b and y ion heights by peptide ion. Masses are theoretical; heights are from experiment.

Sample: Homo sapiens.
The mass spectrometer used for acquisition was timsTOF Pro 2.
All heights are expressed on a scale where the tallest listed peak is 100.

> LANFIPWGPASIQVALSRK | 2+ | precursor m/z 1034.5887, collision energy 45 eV
[299.17, 72] (b3) | [446.24, 100] (b4) | [559.32, 85] (b5) | [899.48, 40] (b8) | [914.58, 60] (y8) |
[1001.61, 28] (y9) | [1169.70, 46] (y11) | [1226.72, 47] (y12) | [1395.74, 43] (b13) | [1509.85, 22] (y14) |
[1565.85, 38] (b15)

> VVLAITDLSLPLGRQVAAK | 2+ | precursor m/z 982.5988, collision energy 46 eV
[289.19, 100] (y3) | [312.23, 99] (b3) | [496.35, 92] (b5) | [712.42, 26] (b7) | [729.44, 23] (y7) |
[825.51, 70] (b8) | [939.57, 74] (y9) | [1139.69, 73] (y11) | [1252.77, 62] (y12) | [1468.85, 75] (y14)

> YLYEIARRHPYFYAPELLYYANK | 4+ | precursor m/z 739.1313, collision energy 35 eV
[261.16, 39] (y2) | [332.19, 24] (y3) | [386.21, 27] (y6 2+) | [440.22, 3] (b3) | [495.26, 90] (y4) |
[555.80, 26] (y9 2+) | [601.83, 32] (b9 2+) | [658.32, 100] (y5) | [731.88, 35] (b11 2+) | [753.38, 22] (b6) |
[771.40, 73] (y6) | [805.42, 48] (b12 2+) | [884.49, 34] (y7) | [886.95, 70] (b13 2+) | [909.48, 40] (b7) |
[922.47, 57] (b14 2+) | [1013.53, 54] (y8) | [1023.02, 22] (y16 2+) | [1035.52, 60] (b16 2+) | [1092.06, 29] (b17 2+) |
[1110.58, 32] (y9) | [1148.60, 35] (b18 2+) | [1230.13, 28] (b19 2+)

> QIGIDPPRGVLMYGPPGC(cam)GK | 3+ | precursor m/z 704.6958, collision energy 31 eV
[242.15, 31] (b2) | [299.17, 33] (b3) | [336.66, 83] (y7 2+) | [412.26, 39] (b4) | [418.19, 41] (y8 2+) |
[483.71, 22] (y9 2+) | [518.24, 26] (y5) | [527.28, 27] (b5) | [615.29, 43] (y6) | [639.36, 27] (b12 2+) |
[672.31, 42] (y7) | [744.88, 47] (y14 2+) | [793.40, 63] (y15 2+) | [835.38, 41] (y8) | [850.92, 59] (y16 2+) |
[907.46, 24] (y17 2+) | [935.97, 100] (y18 2+) | [966.42, 27] (y9) | [1079.50, 25] (y10) | [1146.66, 24] (b11)

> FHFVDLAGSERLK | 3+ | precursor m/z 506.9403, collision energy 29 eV
[285.13, 28] (b2) | [316.69, 45] (y5 2+) | [380.72, 52] (y7 2+) | [416.30, 21] (y3) | [432.20, 27] (b3) |
[494.77, 70] (y9 2+) | [531.27, 39] (b4) | [544.31, 48] (y10 2+) | [545.34, 40] (y4) | [617.84, 57] (y11 2+) |
[630.31, 22] (b11 2+) | [632.37, 24] (y5) | [646.30, 56] (b5) | [689.39, 100] (y6) | [759.38, 15] (b6) |
[760.43, 37] (y7) | [830.42, 30] (b7) | [873.52, 37] (y8) | [887.44, 14] (b8) | [988.54, 16] (y9) |
[1103.52, 27] (b10)

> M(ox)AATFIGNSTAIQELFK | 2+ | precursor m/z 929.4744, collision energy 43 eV
[290.12, 63] (b3) | [391.16, 100] (b4) | [407.27, 33] (y3) | [536.31, 46] (y4) | [538.23, 41] (b5) |
[651.32, 59] (b6) | [664.37, 65] (y5) | [708.34, 50] (b7) | [777.45, 55] (y6) | [822.38, 37] (b8) |
[848.49, 64] (y7) | [909.41, 29] (b9) | [949.54, 51] (y8) | [1010.46, 48] (b10) | [1036.57, 71] (y9) |
[1150.61, 42] (y10) | [1194.58, 65] (b12) | [1207.63, 26] (y11) | [1320.72, 23] (y12) | [1467.78, 43] (y13) |
[1564.77, 58] (b15) | [1568.83, 58] (y14)

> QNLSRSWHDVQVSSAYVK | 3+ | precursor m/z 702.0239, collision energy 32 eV
[246.18, 50] (y2) | [300.17, 60] (b5 2+) | [356.19, 71] (b3) | [436.72, 74] (b7 2+) | [505.25, 85] (b8 2+) |
[562.77, 49] (b9 2+) | [612.30, 92] (b10 2+) | [616.82, 100] (y11 2+) | [654.35, 16] (y6) | [676.33, 72] (b11 2+) |
[725.86, 50] (b12 2+) | [753.41, 59] (y7) | [769.38, 44] (b13 2+) | [848.41, 45] (b15 2+) | [872.44, 36] (b7) |
[881.47, 31] (y8) | [929.95, 75] (b16 2+) | [931.48, 47] (y16 2+) | [980.54, 48] (y9) | [988.50, 66] (y17 2+) |
[1095.57, 12] (y10) | [1124.52, 45] (b9)

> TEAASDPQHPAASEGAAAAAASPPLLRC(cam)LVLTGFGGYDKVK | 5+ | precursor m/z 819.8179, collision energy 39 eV
[231.10, 12] (b2) | [302.13, 37] (b3) | [373.17, 20] (b4) | [374.28, 19] (y3) | [457.24, 50] (y8 2+) |
[460.20, 19] (b5) | [469.20, 26] (b9 2+) | [489.30, 15] (y4) | [536.28, 23] (y10 2+) | [575.23, 25] (b6) |
[588.77, 22] (b12 2+) | [632.28, 17] (b13 2+) | [642.35, 30] (y12 2+) | [652.37, 9] (y5) | [696.80, 22] (b14 2+) |
[725.32, 28] (b15 2+) | [760.83, 22] (b16 2+) | [766.41, 18] (y7) | [796.35, 31] (b17 2+) | [831.87, 23] (b18 2+) |
[867.39, 25] (b19 2+) | [902.91, 17] (b20 2+) | [913.48, 31] (y8) | [913.50, 14] (y16 2+) | [937.40, 17] (b9) |
[938.43, 14] (b21 2+) | [970.05, 17] (y17 2+) | [970.50, 25] (y9) | [981.94, 24] (b22 2+) | [1018.57, 40] (y18 2+) |
[1034.45, 16] (b10) | [1067.10, 27] (y19 2+) | [1071.55, 14] (y10) | [1105.49, 12] (b11) | [1110.61, 100] (y20 2+) |
[1146.13, 20] (y21 2+) | [1181.65, 53] (y22 2+) | [1184.63, 3] (y11) | [1217.17, 27] (y23 2+) | [1252.69, 16] (y24 2+) |
[1288.21, 24] (y25 2+) | [1449.62, 14] (b15) | [1520.66, 5] (b16) | [1591.70, 13] (b17)

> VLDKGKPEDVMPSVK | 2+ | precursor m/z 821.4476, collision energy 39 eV
[328.19, 100] (b3) | [430.27, 67] (y4) | [561.31, 38] (y5) | [641.40, 79] (b6) | [660.37, 45] (y6) |
[982.52, 26] (b9) | [1001.50, 55] (y9) | [1081.59, 64] (b10) | [1212.63, 49] (b11)

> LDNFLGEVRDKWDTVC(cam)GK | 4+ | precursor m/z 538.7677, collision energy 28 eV
[364.16, 53] (y3) | [433.20, 79] (y7 2+) | [564.28, 41] (y5) | [603.31, 54] (b5) | [632.81, 100] (y10 2+) |
[679.31, 70] (y6) | [746.86, 64] (y12 2+) | [775.38, 16] (y13 2+) | [831.92, 74] (y14 2+) | [905.45, 90] (y15 2+) |
[1108.51, 46] (y9)

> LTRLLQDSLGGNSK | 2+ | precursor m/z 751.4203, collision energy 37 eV
[462.23, 30] (y5) | [662.35, 100] (y7) | [777.37, 61] (y8) | [840.49, 88] (b7) | [905.43, 82] (y9) |
[927.53, 47] (b8) | [1131.60, 84] (y11) | [1268.70, 75] (b12)

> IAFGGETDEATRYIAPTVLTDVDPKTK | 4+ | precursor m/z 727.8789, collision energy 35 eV
[248.16, 42] (y2) | [473.31, 45] (y4) | [508.78, 54] (y9 2+) | [575.28, 13] (b6) | [588.34, 14] (y5) |
[657.37, 100] (y12 2+) | [687.40, 26] (y6) | [692.89, 49] (y13 2+) | [706.33, 62] (b13 2+) | [762.87, 52] (b14 2+) |
[798.39, 21] (b15 2+) | [802.43, 57] (y7) | [897.44, 33] (b17 2+) | [903.48, 71] (y8) | [946.97, 39] (b18 2+) |
[959.54, 39] (y17 2+) | [1003.52, 40] (b19 2+) | [1016.56, 35] (y9) | [1111.55, 16] (b21 2+) | [1117.09, 34] (y20 2+) |
[1167.61, 17] (y21 2+) | [1216.68, 10] (y11) | [1232.13, 40] (y22 2+) | [1248.59, 15] (b12) | [1260.65, 23] (y23 2+) |
[1313.73, 12] (y12) | [1384.77, 40] (y13) | [1411.65, 27] (b13) | [1595.77, 16] (b15)